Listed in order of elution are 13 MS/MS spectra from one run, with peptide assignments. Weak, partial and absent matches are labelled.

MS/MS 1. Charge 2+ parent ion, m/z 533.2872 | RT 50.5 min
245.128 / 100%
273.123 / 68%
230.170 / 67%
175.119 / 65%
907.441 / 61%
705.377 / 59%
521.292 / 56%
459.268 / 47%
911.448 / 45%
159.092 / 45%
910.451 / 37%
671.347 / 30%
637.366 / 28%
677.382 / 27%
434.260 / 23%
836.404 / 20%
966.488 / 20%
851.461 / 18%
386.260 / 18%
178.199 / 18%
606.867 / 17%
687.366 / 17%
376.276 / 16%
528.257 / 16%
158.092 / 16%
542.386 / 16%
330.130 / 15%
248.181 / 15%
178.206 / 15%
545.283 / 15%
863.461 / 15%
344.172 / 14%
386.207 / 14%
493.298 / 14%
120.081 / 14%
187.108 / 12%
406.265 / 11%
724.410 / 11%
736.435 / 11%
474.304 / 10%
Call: [+229.1629]-GFSPSWR - 0.95
Modified residues: a TMT 6/10/11-plex tag on the N-terminus
Share of listed intensity explained: 40%
Protein: Selenide, water dikinase 2 (Sephs2, P97364)
Taxon: Mus musculus
Residues the ladder does not order: G1-F2, P4-S5
Peak annotations: 120.081 = imm(F), 158.092 = y1-NH3, 159.092 = imm(W), 175.119 = y1, 230.170 = whole tag, 344.172 = y2-NH3, 406.265 = a2, 434.260 = b2, 493.298 = a3, 521.292 = b3, 528.257 = y4-NH3, 545.283 = y4, 677.382 = a5, 687.366 = b5-H2O, 705.377 = b5

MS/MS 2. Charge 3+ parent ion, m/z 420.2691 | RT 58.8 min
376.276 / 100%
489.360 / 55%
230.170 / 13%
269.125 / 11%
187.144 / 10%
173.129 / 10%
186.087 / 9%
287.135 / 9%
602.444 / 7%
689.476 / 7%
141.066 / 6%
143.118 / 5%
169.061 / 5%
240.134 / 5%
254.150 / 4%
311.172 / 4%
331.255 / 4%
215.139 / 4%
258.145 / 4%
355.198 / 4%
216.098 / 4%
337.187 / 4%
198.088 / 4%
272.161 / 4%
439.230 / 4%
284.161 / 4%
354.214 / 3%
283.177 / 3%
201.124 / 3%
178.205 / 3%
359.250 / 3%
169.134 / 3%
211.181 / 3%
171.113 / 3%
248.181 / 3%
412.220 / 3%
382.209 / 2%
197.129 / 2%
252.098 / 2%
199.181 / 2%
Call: ANTIGISLIK[+229.1629] - 0.99
Modified residues: a TMT 6/10/11-plex tag on K10
Share of listed intensity explained: 85%
Protein: Glycerol-3-phosphate dehydrogenase [NAD(+)], cytoplasmic (Gpd1, P13707)
Taxon: Mus musculus
Residues the ladder does not order: A1-N2, I4-I6
Peak annotations: 143.118 = internal-IG-CO, 169.061 = b2-NH3, 171.113 = internal-IG, 173.129 = internal-IS-CO, 186.087 = b2, 187.144 = internal-TI-CO, 197.129 = internal-TI-H2O, 198.088 = internal-NT-H2O, 201.124 = internal-IS, 215.139 = internal-TI, 216.098 = internal-NT, 230.170 = whole tag, 240.134 = internal-GIS-H2O, 254.150 = internal-TIG-H2O, 258.145 = internal-GIS, 269.125 = b3-H2O, 272.161 = internal-TIG, 287.135 = b3, 359.250 = y1-NH3, 376.276 = y1, 382.209 = b4-H2O, 439.230 = b5-H2O, 489.360 = y2, 602.444 = y3, 689.476 = y4

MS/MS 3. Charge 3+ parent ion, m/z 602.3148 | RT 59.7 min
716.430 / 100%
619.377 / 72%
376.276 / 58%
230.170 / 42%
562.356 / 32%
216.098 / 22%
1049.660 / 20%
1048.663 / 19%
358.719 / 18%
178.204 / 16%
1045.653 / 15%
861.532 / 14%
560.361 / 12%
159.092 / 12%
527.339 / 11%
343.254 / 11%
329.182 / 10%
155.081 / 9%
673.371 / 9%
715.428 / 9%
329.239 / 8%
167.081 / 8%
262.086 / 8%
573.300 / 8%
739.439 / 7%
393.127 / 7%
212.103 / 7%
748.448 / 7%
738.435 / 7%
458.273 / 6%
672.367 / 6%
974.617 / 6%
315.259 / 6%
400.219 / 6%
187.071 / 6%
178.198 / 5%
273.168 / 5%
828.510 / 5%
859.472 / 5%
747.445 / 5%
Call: TNLAMM[+15.9949]NPSLPGWK[+229.1629] - 0.55; else TNLAM[+15.9949]MNPSLPGWK[+229.1629] - 0.40
Protein: Phosphoenolpyruvate carboxykinase, cytosolic [GTP] (Pck1, Q9Z2V4)
Taxon: Mus musculus
Peak annotations under the best match: 155.081 = internal-PG, 159.092 = imm(W), 212.103 = internal-NP, 216.098 = b2, 230.170 = whole tag, 262.086 = internal-M[+15.9949]N, 273.168 = y2-NH3++, 329.182 = b3, 358.719 = y4++, 376.276 = y1, 393.127 = internal-MM[+15.9949]N, 400.219 = b4, 562.356 = y2, 619.377 = y3, 716.430 = y4

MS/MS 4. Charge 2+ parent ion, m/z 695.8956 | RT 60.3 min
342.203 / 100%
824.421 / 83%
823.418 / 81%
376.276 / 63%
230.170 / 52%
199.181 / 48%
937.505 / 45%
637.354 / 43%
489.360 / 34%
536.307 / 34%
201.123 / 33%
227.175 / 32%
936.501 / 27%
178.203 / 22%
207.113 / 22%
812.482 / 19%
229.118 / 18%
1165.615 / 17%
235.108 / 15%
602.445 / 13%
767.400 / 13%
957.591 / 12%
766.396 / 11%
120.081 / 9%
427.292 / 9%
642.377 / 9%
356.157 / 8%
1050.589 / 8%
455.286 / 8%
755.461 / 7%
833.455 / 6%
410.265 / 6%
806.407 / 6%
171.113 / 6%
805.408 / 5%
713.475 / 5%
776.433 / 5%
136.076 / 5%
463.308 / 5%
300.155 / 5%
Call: ILDILGETC[+57.0215]K[+229.1629] - 0.99
Modified residues: carbamidomethylation on C9 and a TMT 6/10/11-plex tag on K10
Share of listed intensity explained: 69%
Residues the ladder does not order: none
Peak annotations: 171.113 = internal-LG, 199.181 = a2, 201.123 = internal-LD-CO, 227.175 = b2, 229.118 = internal-LD, 230.170 = whole tag, 300.155 = internal-LGE, 342.203 = b3, 376.276 = y1, 427.292 = a4, 455.286 = b4, 536.307 = y2, 637.354 = y3, 766.396 = y4, 805.408 = y5-H2O, 823.418 = y5, 824.421 = y5 13C, 936.501 = y6

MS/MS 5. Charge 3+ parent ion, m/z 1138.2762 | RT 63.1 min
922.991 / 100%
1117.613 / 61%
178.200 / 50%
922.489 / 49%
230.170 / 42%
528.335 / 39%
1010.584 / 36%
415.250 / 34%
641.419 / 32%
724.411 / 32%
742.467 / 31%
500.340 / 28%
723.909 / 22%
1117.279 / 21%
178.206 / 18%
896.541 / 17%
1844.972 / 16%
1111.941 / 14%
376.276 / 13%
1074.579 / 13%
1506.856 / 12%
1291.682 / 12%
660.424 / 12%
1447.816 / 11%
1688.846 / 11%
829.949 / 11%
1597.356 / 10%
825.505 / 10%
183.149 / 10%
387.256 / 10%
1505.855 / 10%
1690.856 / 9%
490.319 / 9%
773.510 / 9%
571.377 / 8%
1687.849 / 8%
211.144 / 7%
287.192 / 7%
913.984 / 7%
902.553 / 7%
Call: [+229.1629]-GQILTM[+15.9949]ANPIIGN[+0.9840]GGAPDTTARDELGLNK[+229.1629] - 0.40; else another sequence or form - 0.60
Peak annotations: 230.170 = whole tag, 287.192 = b1, 376.276 = y1, 387.256 = y5++, 415.250 = b2, 490.319 = y2, 500.340 = a3, 528.335 = b3, 641.419 = b4, 660.424 = y4, 723.909 = y11++, 724.411 = y11++ 13C, 742.467 = b5, 773.510 = y5, 825.505 = b6-CH4SO, 829.949 = y13++, 896.541 = b7-CH4SO, 902.553 = y6, 913.984 = y16-NH3++, 922.489 = y16++, 922.991 = y16++ 13C, 1010.584 = b8-CH4SO, 1074.579 = b8, 1505.855 = b13-CH4SO, 1506.856 = b13-CH4SO 13C

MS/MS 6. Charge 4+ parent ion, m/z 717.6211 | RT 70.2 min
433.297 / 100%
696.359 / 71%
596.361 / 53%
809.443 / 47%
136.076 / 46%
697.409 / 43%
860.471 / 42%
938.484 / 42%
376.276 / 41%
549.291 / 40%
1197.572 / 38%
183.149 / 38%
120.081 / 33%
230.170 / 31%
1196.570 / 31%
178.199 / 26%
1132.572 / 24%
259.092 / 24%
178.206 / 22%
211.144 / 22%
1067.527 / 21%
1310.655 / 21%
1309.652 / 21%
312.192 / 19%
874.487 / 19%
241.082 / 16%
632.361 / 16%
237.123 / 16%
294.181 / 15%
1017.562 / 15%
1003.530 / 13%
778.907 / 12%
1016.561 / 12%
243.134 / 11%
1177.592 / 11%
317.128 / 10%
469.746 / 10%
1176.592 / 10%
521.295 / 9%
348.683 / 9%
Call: [+229.1629]-TM[+15.9949]AFLEEELPITAC[+57.0215]GVYTYGK[+229.1629] - 0.99
Modified residues: a TMT 6/10/11-plex tag on the N-terminus, oxidation on M2, carbamidomethylation on C14 and a TMT 6/10/11-plex tag on K21
Share of listed intensity explained: 91%
Protein: Pregnancy zone protein (Pzp, Q61838)
Taxon: Mus musculus
Residues the ladder does not order: T1-A3, P10-A13, G15-V16
Peak annotations: 120.081 = imm(F), 136.076 = imm(Y), 183.149 = internal-LP-CO, 211.144 = internal-LP, 230.170 = whole tag, 241.082 = internal-EE-H2O, 243.134 = internal-LE, 259.092 = internal-EE, 294.181 = internal-PIT-H2O, 312.192 = internal-PIT, 317.128 = internal-C[+57.0215]GV, 376.276 = y1, 433.297 = y2, 521.295 = a3, 549.291 = b3, 596.361 = y3, 632.361 = b4-CH4SO, 696.359 = b4, 697.409 = y4, 809.443 = b5, 860.471 = y5, 874.487 = b6-CH4SO, 938.484 = b6, 1003.530 = b7-CH4SO, 1016.561 = y7, 1017.562 = y7 13C, 1067.527 = b7, 1132.572 = b8-CH4SO, 1176.592 = y8, 1177.592 = y8 13C, 1196.570 = b8, 1197.572 = b8 13C, 1309.652 = b9, 1310.655 = b9 13C

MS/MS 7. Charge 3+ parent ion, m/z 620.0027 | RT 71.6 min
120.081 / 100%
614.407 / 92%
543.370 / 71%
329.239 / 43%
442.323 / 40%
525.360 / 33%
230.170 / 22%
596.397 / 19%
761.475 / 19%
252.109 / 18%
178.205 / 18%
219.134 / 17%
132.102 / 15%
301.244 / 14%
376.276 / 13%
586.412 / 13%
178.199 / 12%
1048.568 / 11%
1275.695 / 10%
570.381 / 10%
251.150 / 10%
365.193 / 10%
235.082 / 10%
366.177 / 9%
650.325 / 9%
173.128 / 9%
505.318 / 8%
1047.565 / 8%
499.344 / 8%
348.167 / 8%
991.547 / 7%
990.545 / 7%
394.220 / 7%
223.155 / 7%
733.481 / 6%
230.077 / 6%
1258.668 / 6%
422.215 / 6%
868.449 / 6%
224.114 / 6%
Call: [+229.1629]-VITAFNDGLNHLDSL - 0.99
Modified residues: a TMT 6/10/11-plex tag on the N-terminus
Share of listed intensity explained: 83%
Residues the ladder does not order: N6-D7, L9-D13
Peak annotations: 120.081 = imm(F), 132.102 = y1, 219.134 = y2, 223.155 = internal-HL-CO, 224.114 = internal-NH-CO, 230.077 = internal-ND, 230.170 = whole tag, 251.150 = internal-HL, 252.109 = internal-NH, 301.244 = a1, 329.239 = b1, 365.193 = internal-LNH, 366.177 = internal-HLD, 422.215 = internal-GLNH, 442.323 = b2, 525.360 = b3-H2O, 543.370 = b3, 586.412 = a4, 596.397 = b4-H2O, 614.407 = b4, 733.481 = a5, 761.475 = b5, 868.449 = y8, 990.545 = b7, 991.547 = b7 13C, 1047.565 = b8, 1048.568 = b8 13C

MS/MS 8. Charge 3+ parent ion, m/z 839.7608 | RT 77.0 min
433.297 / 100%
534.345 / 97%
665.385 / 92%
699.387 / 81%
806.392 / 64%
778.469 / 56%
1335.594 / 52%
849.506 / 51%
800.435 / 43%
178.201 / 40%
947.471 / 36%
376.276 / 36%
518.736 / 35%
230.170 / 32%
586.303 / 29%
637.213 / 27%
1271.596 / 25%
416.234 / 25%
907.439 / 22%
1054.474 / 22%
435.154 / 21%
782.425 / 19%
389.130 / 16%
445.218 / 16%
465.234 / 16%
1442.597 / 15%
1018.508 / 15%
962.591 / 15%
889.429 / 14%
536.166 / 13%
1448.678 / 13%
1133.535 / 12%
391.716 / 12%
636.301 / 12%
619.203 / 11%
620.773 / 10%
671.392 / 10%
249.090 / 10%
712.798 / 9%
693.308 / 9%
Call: [+229.1629]-ADC[+57.0215]TITM[+31.9898]ADSDLLALMTGK[+229.1629] - 0.85; else another sequence or form - 0.15
Modified residues: a TMT 6/10/11-plex tag on the N-terminus, carbamidomethylation on C3, dioxidation on M7 and a TMT 6/10/11-plex tag on K19
Share of listed intensity explained: 45%
Protein: Sterol carrier protein 2 (Scp2, P32020)
Taxon: Mus musculus
Residues the ladder does not order: A1-D2, C3-M7, A8-D11
Peak annotations: 230.170 = whole tag, 376.276 = y1, 389.130 = internal-ADSD, 416.234 = b2, 433.297 = y2, 534.345 = y3, 665.385 = y4, 778.469 = y5, 849.506 = y6, 962.591 = y7, 1054.474 = b7, 1442.597 = b11

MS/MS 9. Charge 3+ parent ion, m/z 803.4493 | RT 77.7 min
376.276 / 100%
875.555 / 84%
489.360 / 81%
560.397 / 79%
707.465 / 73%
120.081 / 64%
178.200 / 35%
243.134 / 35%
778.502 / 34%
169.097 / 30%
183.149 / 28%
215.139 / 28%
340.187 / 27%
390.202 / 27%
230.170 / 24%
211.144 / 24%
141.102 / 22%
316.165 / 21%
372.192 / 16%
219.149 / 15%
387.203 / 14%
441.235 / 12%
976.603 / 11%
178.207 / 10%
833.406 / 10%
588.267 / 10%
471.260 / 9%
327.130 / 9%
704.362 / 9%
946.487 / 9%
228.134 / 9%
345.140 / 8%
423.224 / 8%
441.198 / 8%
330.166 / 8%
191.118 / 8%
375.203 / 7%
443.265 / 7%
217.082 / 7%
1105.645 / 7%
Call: ELFVQSEIFPLETPAFAIK[+229.1629] - 0.99
Modified residues: a TMT 6/10/11-plex tag on K19
Share of listed intensity explained: 90%
Protein: GMP synthase [glutamine-hydrolyzing] (Gmps, Q3THK7)
Taxon: Mus musculus
Residues the ladder does not order: E1-L2, V4-S6, F9-L11
Peak annotations: 120.081 = imm(F), 141.102 = internal-PA-CO, 169.097 = internal-PA, 183.149 = internal-PL-CO, 211.144 = internal-PL, 215.139 = a2, 217.082 = internal-SE, 228.134 = internal-VQ, 230.170 = whole tag, 243.134 = b2, 316.165 = internal-PAF, 327.130 = internal-QSE-H2O, 330.166 = internal-SEI, 340.187 = internal-PLE, 345.140 = internal-QSE, 372.192 = b3-H2O, 375.203 = internal-FVQ, 376.276 = y1, 387.203 = internal-PAFA, 390.202 = b3, 441.235 = internal-PLET, 471.260 = b4-H2O, 489.360 = y2, 560.397 = y3, 704.362 = b6, 707.465 = y4, 778.502 = y5, 833.406 = b7, 875.555 = y6, 946.487 = b8, 976.603 = y7, 1105.645 = y8

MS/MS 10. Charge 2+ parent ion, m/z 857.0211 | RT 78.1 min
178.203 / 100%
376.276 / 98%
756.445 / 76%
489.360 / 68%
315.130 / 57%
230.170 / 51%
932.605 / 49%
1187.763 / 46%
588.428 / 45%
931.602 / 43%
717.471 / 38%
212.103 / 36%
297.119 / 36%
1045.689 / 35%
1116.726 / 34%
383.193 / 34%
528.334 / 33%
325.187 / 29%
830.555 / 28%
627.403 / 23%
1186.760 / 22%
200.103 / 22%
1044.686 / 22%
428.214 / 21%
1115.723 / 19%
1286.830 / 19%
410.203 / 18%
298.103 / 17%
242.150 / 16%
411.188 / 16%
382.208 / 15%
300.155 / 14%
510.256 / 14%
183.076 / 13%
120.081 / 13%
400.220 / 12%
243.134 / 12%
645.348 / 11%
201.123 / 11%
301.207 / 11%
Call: QADIVAALTLEVLK[+229.1629] - 0.99
Modified residues: a TMT 6/10/11-plex tag on K14
Share of listed intensity explained: 59%
Protein: Histidine ammonia-lyase (Hal, P35492)
Taxon: Mus musculus
Residues the ladder does not order: Q1-A2
Peak annotations: 183.076 = b2-NH3, 200.103 = b2, 230.170 = whole tag, 242.150 = internal-VAA, 243.134 = internal-LE, 297.119 = b3-H2O, 298.103 = b3-NH3, 300.155 = internal-ADI, 315.130 = b3, 376.276 = y1, 400.220 = a4, 410.203 = b4-H2O, 411.188 = b4-NH3, 428.214 = b4, 489.360 = y2, 510.256 = b5-NH3, 588.428 = y3, 717.471 = y4, 830.555 = y5, 931.602 = y6, 932.605 = y6 13C, 1044.686 = y7, 1115.723 = y8, 1186.760 = y9

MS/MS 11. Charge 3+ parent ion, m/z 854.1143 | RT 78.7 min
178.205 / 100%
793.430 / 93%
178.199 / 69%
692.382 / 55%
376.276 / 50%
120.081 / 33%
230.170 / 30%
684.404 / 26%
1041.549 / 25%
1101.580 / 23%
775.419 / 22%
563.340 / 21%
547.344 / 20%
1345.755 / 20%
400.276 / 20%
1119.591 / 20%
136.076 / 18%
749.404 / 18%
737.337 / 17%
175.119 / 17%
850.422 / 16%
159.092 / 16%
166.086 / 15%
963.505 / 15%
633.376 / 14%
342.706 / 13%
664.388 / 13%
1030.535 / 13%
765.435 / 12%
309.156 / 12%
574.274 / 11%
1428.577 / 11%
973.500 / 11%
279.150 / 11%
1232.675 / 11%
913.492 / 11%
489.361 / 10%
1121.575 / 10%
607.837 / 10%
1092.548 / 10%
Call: [+229.1629]-GIYETPAGTILYHAHLDIEAF - 0.90
Modified residues: a TMT 6/10/11-plex tag on the N-terminus
Share of listed intensity explained: 46%
Protein: Argininosuccinate synthase (Ass1, P16460)
Taxon: Mus musculus
Residues the ladder does not order: G1-I2, P6-T9, Y12-D17, I18-A20
Peak annotations: 120.081 = imm(F), 136.076 = imm(Y), 166.086 = y1, 230.170 = whole tag, 400.276 = b2, 563.340 = b3, 664.388 = a4, 692.382 = b4, 765.435 = a5, 775.419 = b5-H2O, 793.430 = b5, 1041.549 = b17++, 1101.580 = b9-H2O, 1119.591 = b9, 1232.675 = b10, 1345.755 = b11

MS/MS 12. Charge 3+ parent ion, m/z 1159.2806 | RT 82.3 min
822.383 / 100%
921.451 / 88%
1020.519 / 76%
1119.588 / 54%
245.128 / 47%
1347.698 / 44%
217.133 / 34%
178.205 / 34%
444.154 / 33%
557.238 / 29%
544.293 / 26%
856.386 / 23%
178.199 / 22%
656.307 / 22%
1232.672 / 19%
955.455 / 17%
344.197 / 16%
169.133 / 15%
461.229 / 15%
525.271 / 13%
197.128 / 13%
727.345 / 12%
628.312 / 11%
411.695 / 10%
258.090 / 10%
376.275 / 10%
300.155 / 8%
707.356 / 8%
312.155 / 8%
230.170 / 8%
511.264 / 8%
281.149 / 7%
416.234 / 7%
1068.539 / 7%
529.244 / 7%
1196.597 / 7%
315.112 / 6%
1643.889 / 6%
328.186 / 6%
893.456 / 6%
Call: [+229.1629]-DAQYDVVVIDPVVPC[+57.0215]GELVAEVLQIPFVY - 0.90
Modified residues: a TMT 6/10/11-plex tag on the N-terminus and carbamidomethylation on C15
Share of listed intensity explained: 79%
Protein: UDP-glucuronosyltransferase 2A3 (Ugt2a3, Q8BWQ1)
Taxon: Mus musculus
Residues the ladder does not order: D1-A2, P11-I25, P26-F27, V28-Y29
Peak annotations: 169.133 = internal-PV-CO, 197.128 = internal-PV, 217.133 = internal-PF-CO, 230.170 = whole tag, 245.128 = internal-PF, 258.090 = internal-PC[+57.0215], 281.149 = y2, 300.155 = internal-GEL, 312.155 = internal-DPV, 315.112 = internal-PC[+57.0215]G, 328.186 = internal-VID, 344.197 = internal-PFV, 416.234 = b2, 444.154 = internal-PC[+57.0215]GE, 525.271 = y4, 544.293 = b3, 557.238 = internal-PC[+57.0215]GEL, 656.307 = internal-PC[+57.0215]GELV, 707.356 = b4, 822.383 = b5, 893.456 = a6, 921.451 = b6, 1020.519 = b7, 1119.588 = b8, 1232.672 = b9, 1347.698 = b10

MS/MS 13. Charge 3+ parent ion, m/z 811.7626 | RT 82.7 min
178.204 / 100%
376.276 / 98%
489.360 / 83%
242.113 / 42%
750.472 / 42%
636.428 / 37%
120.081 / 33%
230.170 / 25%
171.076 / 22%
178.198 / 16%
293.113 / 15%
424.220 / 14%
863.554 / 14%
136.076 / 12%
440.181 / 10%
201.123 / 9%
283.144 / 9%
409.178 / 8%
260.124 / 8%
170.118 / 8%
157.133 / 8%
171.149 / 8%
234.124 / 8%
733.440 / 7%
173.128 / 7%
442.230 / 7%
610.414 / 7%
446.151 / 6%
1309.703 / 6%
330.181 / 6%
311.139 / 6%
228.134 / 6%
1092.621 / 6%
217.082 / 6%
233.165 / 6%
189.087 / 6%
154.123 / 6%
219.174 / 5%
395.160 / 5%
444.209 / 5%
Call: STAISLFYELSENDLNFIK[+229.1629] - 0.90
Modified residues: a TMT 6/10/11-plex tag on K19
Share of listed intensity explained: 73%
Protein: Elongation factor 2 (Eef2, P58252)
Taxon: Mus musculus
Residues the ladder does not order: S1-T2, I4-E12, N13-D14
Peak annotations: 120.081 = imm(F), 136.076 = imm(Y), 171.076 = b2-H2O, 173.128 = internal-IS-CO, 189.087 = b2, 201.123 = internal-IS, 217.082 = internal-SE, 228.134 = internal-LN, 230.170 = whole tag, 242.113 = b3-H2O, 260.124 = b3, 283.144 = internal-FY-CO, 293.113 = internal-YE, 311.139 = internal-FY, 376.276 = y1, 424.220 = internal-LFY, 440.181 = internal-FYE, 442.230 = b5-H2O, 444.209 = internal-LSEN, 446.151 = internal-SEND, 489.360 = y2, 636.428 = y3, 733.440 = y4-NH3, 750.472 = y4, 863.554 = y5, 1092.621 = y7

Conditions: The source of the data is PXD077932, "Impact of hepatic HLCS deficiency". The specimen is from Mus musculus. Recorded for this sample: run type: fraction series; material: liver; genotype: Hlcs floxed; time: 24 h fasted; tmt mix: eGFP-injected control and iCre-injected Hlcs liver knockout; fraction: 5. Peptides were produced with trypsin as the protease. MS2 spectra: HCD, acquired on Orbitrap Fusion Lumos.